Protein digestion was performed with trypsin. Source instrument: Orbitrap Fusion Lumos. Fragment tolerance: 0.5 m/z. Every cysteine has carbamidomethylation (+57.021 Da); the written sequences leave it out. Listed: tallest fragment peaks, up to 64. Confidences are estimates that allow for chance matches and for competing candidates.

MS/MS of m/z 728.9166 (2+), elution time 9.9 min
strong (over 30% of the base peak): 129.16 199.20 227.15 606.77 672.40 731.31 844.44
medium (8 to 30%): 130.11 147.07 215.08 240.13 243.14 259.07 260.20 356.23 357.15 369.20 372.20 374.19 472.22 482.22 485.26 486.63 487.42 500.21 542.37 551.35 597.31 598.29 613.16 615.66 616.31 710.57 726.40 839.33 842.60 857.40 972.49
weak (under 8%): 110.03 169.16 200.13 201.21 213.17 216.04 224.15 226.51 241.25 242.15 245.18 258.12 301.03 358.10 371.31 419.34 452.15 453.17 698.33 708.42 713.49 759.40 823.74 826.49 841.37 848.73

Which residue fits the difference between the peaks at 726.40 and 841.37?
Taking the difference yields 114.97, in agreement with aspartate (D), residue mass 115.03.

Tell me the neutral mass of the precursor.
(m/z − 1.00728) × 2 = 1455.819 Da.

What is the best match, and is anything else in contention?
ILEEKIDELNLK (0.99)

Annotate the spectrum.
199.20 [a2], 227.15 [b2], 129.16 [y1-H2O], 844.44 [y7], 731.31 [y6], 606.77 [y10-H2O²⁺], 672.40 [y11²⁺], 374.19 [y3], 147.07 [y1], 616.31 [y5], 487.42 [y4], 260.20 [y2], 243.14 [y2-NH3], 356.23 [b3], 542.37 [b9²⁺ or y9-H2O²⁺], 726.40 [b6], 972.49 [y8], 485.26 [b4], 551.35 [y9²⁺], 708.42 [b6-H2O], 841.37 [b7], 713.49 [y6-H2O], 826.49 [y7-H2O], 698.33 [a6], 242.15 [y2-H2O]

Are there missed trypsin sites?
1 in total, after K5.

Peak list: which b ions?
b2, b3, b4, b6 and b7.

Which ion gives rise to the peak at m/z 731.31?
The peak at m/z 731.31 is assigned to y6, which represents the last 6 residues (DELNLK), charge 1+.